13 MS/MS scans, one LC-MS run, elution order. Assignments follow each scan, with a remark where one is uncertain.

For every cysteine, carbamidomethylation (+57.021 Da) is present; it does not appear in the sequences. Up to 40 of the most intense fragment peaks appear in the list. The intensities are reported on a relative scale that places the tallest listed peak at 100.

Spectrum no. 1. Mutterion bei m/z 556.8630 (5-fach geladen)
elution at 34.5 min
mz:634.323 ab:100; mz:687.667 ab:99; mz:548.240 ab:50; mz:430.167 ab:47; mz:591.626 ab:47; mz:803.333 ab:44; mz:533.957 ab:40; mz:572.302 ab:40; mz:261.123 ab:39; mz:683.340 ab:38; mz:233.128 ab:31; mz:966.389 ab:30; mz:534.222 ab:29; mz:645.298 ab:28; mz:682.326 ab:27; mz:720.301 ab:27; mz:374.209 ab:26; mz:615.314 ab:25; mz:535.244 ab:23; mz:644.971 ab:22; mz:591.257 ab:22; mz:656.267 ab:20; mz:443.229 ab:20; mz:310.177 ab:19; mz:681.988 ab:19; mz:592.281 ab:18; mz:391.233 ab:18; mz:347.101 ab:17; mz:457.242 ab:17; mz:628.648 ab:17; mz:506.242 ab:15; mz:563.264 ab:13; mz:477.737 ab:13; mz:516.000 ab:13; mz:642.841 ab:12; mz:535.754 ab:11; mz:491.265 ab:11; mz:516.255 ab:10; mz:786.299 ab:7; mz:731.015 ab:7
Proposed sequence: PYLCGECGEDFSEHRRYLAHRK
Probability correct: 90%
Molecular formula: C119H178N38O36S2 | From protein: Zinc finger protein 202 (ZNF202, O95125)
Assigned peaks: 533.957: y12+++; 572.302: y13+++; 615.314: y14+++; 634.323: y15+++; 687.667: y16+++; 261.123: b2; 374.209: b3; 591.257: b5; 720.301: b6; 233.128: a2; 563.264: a5; 347.101: internal CGE

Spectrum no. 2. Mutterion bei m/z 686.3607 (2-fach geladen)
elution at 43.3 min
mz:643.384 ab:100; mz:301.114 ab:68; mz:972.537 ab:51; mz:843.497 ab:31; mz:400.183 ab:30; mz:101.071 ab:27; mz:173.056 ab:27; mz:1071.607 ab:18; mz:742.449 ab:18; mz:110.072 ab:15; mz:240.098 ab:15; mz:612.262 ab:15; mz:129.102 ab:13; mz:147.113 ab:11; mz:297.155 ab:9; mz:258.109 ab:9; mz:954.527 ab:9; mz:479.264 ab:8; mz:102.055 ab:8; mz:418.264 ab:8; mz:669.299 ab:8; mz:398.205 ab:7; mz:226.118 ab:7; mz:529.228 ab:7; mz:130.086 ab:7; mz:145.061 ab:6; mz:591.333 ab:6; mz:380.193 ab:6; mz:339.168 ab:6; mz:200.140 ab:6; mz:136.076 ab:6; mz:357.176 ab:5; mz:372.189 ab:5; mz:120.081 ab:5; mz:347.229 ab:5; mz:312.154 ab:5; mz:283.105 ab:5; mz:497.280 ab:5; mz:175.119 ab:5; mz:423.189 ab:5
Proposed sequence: [Carbamyl]-EQVETVPQATVK
Probability correct: 99%
Molecular formula: C58H98N16O22 | From protein: Histone-lysine N-methyltransferase NSD3 (NSD3, Q9BZ95)
Assigned peaks: 147.113: y1; 347.229: y3; 418.264: y4; 643.384: y6; 742.449: y7; 843.497: y8; 972.537: y9; 1071.607: y10; 173.056: b1; 301.114: b2; 400.183: b3; 529.228: b4; 129.102: y1-H2O; 130.086: y1-NH3; 954.527: y9-H2O; 591.333: y11-H2O++; 283.105: b2-H2O; 612.262: b5-H2O; 145.061: a1; 372.189: a3; 226.118: internal PQ; 297.155: internal PQA; 339.168: internal QVE-H2O; 357.176: internal QVE; 398.205: internal PQAT; 101.071: imm Q; 102.055: imm E

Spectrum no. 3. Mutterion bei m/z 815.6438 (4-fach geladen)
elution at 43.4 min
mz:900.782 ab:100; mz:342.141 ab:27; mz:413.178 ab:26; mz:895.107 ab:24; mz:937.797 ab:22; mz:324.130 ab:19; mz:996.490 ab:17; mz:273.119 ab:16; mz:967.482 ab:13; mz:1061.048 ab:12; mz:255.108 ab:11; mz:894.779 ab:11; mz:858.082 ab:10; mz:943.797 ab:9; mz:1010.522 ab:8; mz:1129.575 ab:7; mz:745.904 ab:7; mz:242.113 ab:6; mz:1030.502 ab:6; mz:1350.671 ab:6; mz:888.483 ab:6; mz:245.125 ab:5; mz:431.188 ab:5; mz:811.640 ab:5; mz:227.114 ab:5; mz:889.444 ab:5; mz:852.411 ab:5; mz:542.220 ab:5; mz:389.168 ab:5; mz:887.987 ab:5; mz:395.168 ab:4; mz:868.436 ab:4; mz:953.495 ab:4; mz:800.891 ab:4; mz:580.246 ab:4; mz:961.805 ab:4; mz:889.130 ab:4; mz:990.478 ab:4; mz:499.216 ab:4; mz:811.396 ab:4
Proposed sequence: [Carbamyl]-GATSAEPGSSNHTNMGNLAVLSQGNTSSSRRK
Probability correct: 90%
Molecular formula: C128H215N47O51S | From protein: Zinc finger protein 281 (ZNF281, Q9Y2X9)
Assigned peaks: 745.904: y14++; 887.987: y17++; 953.495: y18++; 1010.522: y19++; 1061.048: y20++; 1129.575: y21++; 868.436: y25+++; 1350.671: y26++; 900.782: y26+++; 943.797: y27+++; 967.482: y28+++; 996.490: y29+++; 273.119: b3; 431.188: b5; 255.108: b3-H2O; 342.141: b4-H2O; 413.178: b5-H2O; 542.220: b6-H2O; 245.125: a3; 811.396: p-NH3++++; 242.113: internal PGS; 389.168: internal TSAE; 580.246: internal PGSSNH; 811.640: p-NH3++++ isotope; 888.483: y17++ isotope

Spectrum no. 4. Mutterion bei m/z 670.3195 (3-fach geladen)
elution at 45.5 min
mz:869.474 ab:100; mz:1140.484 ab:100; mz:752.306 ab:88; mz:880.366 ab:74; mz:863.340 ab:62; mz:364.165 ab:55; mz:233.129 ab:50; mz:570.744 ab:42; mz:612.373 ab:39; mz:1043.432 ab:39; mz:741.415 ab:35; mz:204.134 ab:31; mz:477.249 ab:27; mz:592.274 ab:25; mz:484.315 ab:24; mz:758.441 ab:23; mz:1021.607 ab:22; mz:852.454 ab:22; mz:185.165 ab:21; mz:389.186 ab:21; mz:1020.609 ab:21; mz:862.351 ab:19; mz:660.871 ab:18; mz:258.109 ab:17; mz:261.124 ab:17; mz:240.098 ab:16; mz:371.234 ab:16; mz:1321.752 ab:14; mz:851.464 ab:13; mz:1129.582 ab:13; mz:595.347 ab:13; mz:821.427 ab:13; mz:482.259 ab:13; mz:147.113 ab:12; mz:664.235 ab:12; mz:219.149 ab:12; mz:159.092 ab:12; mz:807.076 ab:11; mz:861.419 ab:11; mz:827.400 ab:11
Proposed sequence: KIELQEQPYQCDICGK
Probability correct: 99%
Molecular formula: C85H137N23O29S2 | From protein: Zinc finger protein with KRAB and SCAN domains 5 (ZKSCAN5, Q9Y2L8)
Assigned peaks: 147.113: y1; 204.134: y2; 364.165: y3; 477.249: y4; 592.274: y5; 752.306: y6; 880.366: y7; 1043.432: y8; 1140.484: y9; 570.744: y9++; 484.315: b4; 612.373: b5; 741.415: b6; 869.474: b7; 1129.582: b9; 862.351: y7-H2O; 863.340: y7-NH3; 595.347: b5-NH3; 851.464: b7-H2O; 852.454: b7-NH3; 233.129: internal PY-CO; 240.098: internal QE-H2O; 258.109: internal QE; 261.124: internal PY

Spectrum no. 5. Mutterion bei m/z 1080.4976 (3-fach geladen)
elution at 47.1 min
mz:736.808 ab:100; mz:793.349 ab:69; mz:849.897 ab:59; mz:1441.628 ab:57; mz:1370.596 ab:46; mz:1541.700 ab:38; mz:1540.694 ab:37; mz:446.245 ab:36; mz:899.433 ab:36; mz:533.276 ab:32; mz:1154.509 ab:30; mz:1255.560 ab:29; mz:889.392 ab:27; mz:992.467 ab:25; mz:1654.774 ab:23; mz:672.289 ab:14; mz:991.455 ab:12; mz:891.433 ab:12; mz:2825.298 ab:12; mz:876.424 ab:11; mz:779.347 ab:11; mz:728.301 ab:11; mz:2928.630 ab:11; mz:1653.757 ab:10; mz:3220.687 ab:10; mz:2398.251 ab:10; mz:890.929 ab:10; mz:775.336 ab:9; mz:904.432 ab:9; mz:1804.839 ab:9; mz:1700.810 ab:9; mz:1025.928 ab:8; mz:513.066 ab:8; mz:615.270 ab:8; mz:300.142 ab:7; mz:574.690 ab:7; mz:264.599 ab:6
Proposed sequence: SSTHPQHNPNENEILVADTYDQSQSPMAK via the M+1 peak
Probability correct: 90%
Molecular formula: C135H208N40O51S | From protein: DNA endonuclease RBBP8 (RBBP8, Q99708)
Assigned peaks: 446.245: y4; 533.276: y5; 876.424: y8; 991.455: y9; 1154.509: y10; 1255.560: y11; 1370.596: y12; 1441.628: y13; 1540.694: y14; 1653.757: y15; 775.336: b7; 889.392: b8; 615.270: b11++; 672.289: b12++; 736.808: b13++; 793.349: b14++; 849.897: b15++; 899.433: b16++; 992.467: b18++; 728.301: b13-NH3++; 890.929: b16-NH3++; 891.433: b16-NH3++ isotope; 1541.700: y14 isotope; 1654.774: y15 isotope

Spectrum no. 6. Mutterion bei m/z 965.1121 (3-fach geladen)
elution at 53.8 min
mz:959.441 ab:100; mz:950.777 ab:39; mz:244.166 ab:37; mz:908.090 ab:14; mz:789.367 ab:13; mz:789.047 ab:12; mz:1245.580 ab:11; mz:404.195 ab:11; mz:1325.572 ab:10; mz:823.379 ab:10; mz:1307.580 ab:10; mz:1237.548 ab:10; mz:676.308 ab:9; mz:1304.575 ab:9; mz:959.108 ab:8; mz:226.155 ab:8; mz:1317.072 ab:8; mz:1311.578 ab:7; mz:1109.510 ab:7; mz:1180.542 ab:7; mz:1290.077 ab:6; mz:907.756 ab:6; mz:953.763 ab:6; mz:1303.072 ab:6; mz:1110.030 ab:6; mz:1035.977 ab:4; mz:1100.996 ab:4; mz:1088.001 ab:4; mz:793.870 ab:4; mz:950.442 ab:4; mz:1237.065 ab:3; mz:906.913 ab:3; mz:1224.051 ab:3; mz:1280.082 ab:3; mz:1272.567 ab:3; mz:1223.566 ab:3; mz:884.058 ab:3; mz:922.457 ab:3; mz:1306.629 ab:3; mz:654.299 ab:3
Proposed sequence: [Carbamyl]-ELQDEGRSARLQCPQCVFGTNCPK
Probability correct: 90%
Molecular formula: C117H189N39O41S3 | From protein: Zinc finger protein 644 (ZNF644, Q9H582)
Assigned peaks: 244.166: y2; 404.195: y3; 676.308: y6; 823.379: y7; 922.457: y8; 1307.580: y11; 654.299: y11++; 907.756: y23+++; 793.870: b13++; 1035.977: b17++; 1109.510: b18++; 1245.580: b21++; 1325.572: b22++; 226.155: y2-H2O; 1110.030: y19-NH3++; 1100.996: b18-NH3++; 1237.065: b21-NH3++; 1317.072: b22-NH3++; 959.108: p-H2O+++; 959.441: p-NH3+++; 908.090: y23+++ isotope

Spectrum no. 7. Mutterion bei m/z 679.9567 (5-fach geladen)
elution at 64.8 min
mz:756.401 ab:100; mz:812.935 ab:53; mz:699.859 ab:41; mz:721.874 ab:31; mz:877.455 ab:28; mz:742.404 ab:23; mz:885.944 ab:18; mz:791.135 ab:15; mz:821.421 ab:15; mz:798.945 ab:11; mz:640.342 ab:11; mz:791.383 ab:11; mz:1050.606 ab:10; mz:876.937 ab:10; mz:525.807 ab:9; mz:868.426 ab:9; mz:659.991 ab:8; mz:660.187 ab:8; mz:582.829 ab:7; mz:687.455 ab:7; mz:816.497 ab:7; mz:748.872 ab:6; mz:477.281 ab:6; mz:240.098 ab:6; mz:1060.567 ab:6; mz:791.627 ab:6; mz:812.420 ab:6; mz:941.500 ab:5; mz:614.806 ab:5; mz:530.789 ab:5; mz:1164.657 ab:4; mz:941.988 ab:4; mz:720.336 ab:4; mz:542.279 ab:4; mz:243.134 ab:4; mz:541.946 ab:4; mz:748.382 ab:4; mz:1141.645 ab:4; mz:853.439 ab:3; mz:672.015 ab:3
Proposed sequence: SRLNQSQREELGLIEQAYDNPHEALSRIK via the M+1 peak
Probability correct: 90%
Molecular formula: C144H236N46O49 | From protein: Pre-mRNA-processing-splicing factor 8 (PRPF8, Q6P2Q9)
Assigned peaks: 687.455: y6; 816.497: y7; 477.281: y8++; 1050.606: y9; 525.807: y9++; 1164.657: y10; 582.829: y10++; 640.342: y11++; 721.874: y12++; 821.421: y14++; 885.944: y15++; 614.806: b10++; 699.859: b12++; 756.401: b13++; 812.935: b14++; 941.500: b16++; 748.382: y13-H2O++; 748.872: y13-NH3++; 812.420: y14-H2O++; 876.937: y15-H2O++; 243.134: internal EL

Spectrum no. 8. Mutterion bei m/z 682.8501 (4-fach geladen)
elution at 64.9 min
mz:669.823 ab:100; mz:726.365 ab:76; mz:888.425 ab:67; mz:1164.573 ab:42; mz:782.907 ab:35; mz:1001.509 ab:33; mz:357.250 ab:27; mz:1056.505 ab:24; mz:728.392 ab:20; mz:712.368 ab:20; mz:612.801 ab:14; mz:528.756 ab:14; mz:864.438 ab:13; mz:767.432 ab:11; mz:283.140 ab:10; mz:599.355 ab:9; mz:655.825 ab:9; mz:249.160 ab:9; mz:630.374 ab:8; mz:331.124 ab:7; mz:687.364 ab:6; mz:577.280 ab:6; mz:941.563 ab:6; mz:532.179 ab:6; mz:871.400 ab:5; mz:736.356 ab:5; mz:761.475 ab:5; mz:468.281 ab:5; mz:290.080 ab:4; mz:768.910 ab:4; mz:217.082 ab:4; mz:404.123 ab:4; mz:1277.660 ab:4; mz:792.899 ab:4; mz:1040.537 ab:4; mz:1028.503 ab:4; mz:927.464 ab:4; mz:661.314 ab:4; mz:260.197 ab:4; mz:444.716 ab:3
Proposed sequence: IRNVFHCEPANILYICENQPLK
Probability correct: 99%
Molecular formula: C121H190N34O34S2 | From protein: Schlafen family member 5 (SLFN5, Q08AF3)
Assigned peaks: 260.197: y2; 357.250: y3; 599.355: y5; 728.392: y6; 888.425: y7; 444.716: y7++; 1001.509: y8; 1164.573: y9; 1277.660: y10; 630.374: b5; 767.432: b6; 927.464: b7; 1056.505: b8; 528.756: b8++; 577.280: b9++; 612.801: b10++; 669.823: b11++; 726.365: b12++; 782.907: b13++; 864.438: b14++; 468.281: y4-NH3; 871.400: y7-NH3; 687.364: y11-NH3++; 661.314: b11-NH3++; 283.140: internal PAN; 290.080: internal CE; 404.123: internal CEN; 532.179: internal CENQ

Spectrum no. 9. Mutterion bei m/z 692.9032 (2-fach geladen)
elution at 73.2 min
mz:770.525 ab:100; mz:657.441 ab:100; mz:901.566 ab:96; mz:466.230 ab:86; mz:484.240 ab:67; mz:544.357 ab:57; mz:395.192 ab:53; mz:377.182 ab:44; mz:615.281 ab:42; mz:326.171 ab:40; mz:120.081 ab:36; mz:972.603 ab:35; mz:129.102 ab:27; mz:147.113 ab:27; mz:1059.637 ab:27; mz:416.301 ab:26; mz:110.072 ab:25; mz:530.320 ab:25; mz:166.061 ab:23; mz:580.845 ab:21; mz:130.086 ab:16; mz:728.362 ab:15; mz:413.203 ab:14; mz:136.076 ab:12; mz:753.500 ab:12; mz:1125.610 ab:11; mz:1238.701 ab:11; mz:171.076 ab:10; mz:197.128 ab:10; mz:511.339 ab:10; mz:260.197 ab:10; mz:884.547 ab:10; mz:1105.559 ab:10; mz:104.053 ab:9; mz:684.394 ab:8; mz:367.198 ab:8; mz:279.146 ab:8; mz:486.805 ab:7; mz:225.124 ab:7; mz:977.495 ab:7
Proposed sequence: [Gln->pyro-Glu]-QLTSAMLLQRLK
Probability correct: 99%
Molecular formula: C61H109N17O17S | From protein: E3 SUMO-protein ligase PIAS2 (PIAS2, O75928)
Assigned peaks: 147.113: y1; 260.197: y2; 416.301: y3; 544.357: y4; 657.441: y5; 770.525: y6; 901.566: y7; 972.603: y8; 486.805: y8++; 1059.637: y9; 530.320: y9++; 580.845: y10++; 225.124: b2; 326.171: b3; 413.203: b4; 484.240: b5; 615.281: b6; 728.362: b7; 1125.610: b10; 1238.701: b11; 129.102: y1-H2O; 130.086: y1-NH3; 753.500: y6-NH3; 884.547: y7-NH3; 395.192: b4-H2O; 466.230: b5-H2O; 197.128: a2; 684.394: p-NH3++; 511.339: internal LLQR; 104.053: imm M

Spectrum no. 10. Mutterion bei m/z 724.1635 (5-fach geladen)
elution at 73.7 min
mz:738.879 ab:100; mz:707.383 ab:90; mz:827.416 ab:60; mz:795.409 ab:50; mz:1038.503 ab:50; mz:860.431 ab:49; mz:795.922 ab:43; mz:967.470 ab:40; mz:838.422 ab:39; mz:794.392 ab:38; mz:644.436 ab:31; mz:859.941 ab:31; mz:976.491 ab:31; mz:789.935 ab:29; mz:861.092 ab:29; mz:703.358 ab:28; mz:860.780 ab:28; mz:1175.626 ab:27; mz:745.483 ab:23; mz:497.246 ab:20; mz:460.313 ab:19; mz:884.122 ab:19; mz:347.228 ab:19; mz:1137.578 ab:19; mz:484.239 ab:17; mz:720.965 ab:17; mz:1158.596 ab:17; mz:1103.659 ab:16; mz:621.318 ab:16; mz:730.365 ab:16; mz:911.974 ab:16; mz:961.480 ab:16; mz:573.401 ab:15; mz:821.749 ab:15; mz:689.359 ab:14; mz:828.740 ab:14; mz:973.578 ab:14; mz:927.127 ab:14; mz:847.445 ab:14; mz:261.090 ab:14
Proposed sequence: [Gln->pyro-Glu]-QQRTPLMEAVVNNHLEVARYMVQRGGCVYSK
Probability correct: 60%
Competing matches: other, probability 40%
Assigned peaks: 794.392: y20+++; 827.416: y21+++; 860.431: y22+++; 884.122: y23+++; 927.127: y24+++; 497.246: b4; 707.383: b6; 838.422: b7; 967.470: b8; 484.239: b8++; 1038.503: b9; 1137.578: b10; 1158.596: b20-NH3++; 261.090: internal ME

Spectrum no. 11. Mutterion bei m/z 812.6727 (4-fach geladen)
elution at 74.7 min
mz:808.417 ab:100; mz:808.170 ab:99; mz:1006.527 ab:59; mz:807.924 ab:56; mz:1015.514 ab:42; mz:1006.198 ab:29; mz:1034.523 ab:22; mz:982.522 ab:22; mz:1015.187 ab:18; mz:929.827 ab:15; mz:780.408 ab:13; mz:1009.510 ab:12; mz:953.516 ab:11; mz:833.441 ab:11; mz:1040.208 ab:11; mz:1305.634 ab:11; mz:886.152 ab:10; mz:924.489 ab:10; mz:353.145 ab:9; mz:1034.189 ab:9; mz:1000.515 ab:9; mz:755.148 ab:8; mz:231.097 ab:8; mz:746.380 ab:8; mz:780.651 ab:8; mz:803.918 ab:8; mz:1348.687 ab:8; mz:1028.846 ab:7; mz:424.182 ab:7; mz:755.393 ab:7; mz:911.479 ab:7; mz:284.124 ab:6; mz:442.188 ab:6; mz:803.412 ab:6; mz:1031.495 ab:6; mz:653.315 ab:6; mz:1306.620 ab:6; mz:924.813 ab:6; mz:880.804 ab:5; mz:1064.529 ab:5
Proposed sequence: ETASAMATLGEARLREMEALQSLRLANEGK via the M+1 peak
Probability correct: 90%
Molecular formula: C134H232N42O47S2 | From protein: Lysine-specific demethylase 5B (KDM5B, Q9UGL1)
Assigned peaks: 780.408: y14++; 886.152: y24+++; 929.827: y25+++; 953.516: y26+++; 982.522: y27+++; 1006.198: y28+++; 231.097: b2; 1015.187: b28+++; 1034.189: b29+++; 284.124: b3-H2O; 442.188: b5-H2O; 807.924: p-H2O++++; 808.170: p-NH3++++; 808.417: p-NH3++++ isotope; 1006.527: y28+++ isotope; 1015.514: b28+++ isotope; 1034.523: b29+++ isotope

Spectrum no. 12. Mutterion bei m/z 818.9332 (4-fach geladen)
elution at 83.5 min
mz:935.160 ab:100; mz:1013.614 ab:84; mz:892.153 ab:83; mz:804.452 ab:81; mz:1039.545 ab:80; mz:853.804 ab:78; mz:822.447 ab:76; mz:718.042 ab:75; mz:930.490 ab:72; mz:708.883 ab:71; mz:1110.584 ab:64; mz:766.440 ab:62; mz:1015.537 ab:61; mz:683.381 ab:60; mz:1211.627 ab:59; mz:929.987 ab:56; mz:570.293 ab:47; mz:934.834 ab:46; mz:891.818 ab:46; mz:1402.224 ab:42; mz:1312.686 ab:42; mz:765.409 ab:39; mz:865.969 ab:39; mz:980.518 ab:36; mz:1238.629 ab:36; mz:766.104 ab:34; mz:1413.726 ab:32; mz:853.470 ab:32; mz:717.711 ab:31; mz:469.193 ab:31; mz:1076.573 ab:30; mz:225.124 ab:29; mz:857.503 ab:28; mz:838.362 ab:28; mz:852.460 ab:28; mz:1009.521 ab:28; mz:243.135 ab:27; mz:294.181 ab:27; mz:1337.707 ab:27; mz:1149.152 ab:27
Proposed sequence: IDEIRRTVYVGNLNSQTTTADQLLEFFK via the M+1 peak
Probability correct: 90%
Molecular formula: C145H231N39O47 | From protein: Splicing regulatory glutamine/lysine-rich protein 1 (SREK1, Q8WXA9)
Assigned peaks: 294.181: y2; 570.293: y4; 683.381: y5; 1039.545: y8; 1110.584: y9; 1211.627: y10; 1312.686: y11; 1413.726: y12; 708.883: b12++; 822.447: b14++; 865.969: b15++; 929.987: b16++; 980.518: b17++; 1238.629: b22++; 930.490: b16++ isotope

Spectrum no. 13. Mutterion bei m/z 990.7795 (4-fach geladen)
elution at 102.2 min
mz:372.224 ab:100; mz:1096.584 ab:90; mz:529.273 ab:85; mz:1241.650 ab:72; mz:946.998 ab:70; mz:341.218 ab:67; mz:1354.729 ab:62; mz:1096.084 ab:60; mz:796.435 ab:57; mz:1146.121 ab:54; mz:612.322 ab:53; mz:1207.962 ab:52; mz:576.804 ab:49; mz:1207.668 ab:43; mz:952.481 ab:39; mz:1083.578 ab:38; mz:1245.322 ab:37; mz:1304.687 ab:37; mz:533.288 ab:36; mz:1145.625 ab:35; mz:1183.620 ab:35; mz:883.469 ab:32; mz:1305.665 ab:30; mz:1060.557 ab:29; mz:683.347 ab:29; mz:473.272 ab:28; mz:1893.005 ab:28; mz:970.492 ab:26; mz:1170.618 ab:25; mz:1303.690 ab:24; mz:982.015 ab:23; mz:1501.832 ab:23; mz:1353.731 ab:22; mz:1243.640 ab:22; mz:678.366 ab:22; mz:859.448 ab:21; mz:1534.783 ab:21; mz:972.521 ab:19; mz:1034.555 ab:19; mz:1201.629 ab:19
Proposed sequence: [Carbamyl]-RLTDPGLSSLSALSTQVANLPNTVQHMLLSDALTPQK
Probability correct: 99%
Molecular formula: C170H287N49O57S | From protein: Transcription factor 20 (TCF20, Q9UGU0)
Assigned peaks: 372.224: y3; 473.272: y4; 859.448: y8; 972.521: y9; 1353.731: y12; 1893.005: y17; 946.998: y17++; 1060.557: y19++; 1096.084: y20++; 1145.625: y21++; 1303.690: y24++; 529.273: b4; 683.347: b6; 796.435: b7; 883.469: b8; 970.492: b9; 1083.578: b10; 1170.618: b11; 1241.650: b12; 1354.729: b13; 1034.555: b20++; 952.481: b9-H2O; 533.288: b10-H2O++; 576.804: b11-H2O++; 612.322: b12-H2O++; 1096.584: y20++ isotope; 1146.121: y21++ isotope

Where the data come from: The analysed material came from Homo sapiens. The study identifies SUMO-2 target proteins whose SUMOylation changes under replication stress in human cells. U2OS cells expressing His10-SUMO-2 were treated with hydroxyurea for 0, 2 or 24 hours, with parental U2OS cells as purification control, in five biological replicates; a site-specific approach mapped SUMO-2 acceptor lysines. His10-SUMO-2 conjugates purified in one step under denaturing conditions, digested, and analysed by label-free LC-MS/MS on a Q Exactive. Experimental condition: strain: U2OS; treatment: hydroxyurea; time: 24 h; extract: His10-SUMO-2 conjugate purification (denaturing). Proteolytic enzyme: trypsin. The method of fragmentation was HCD.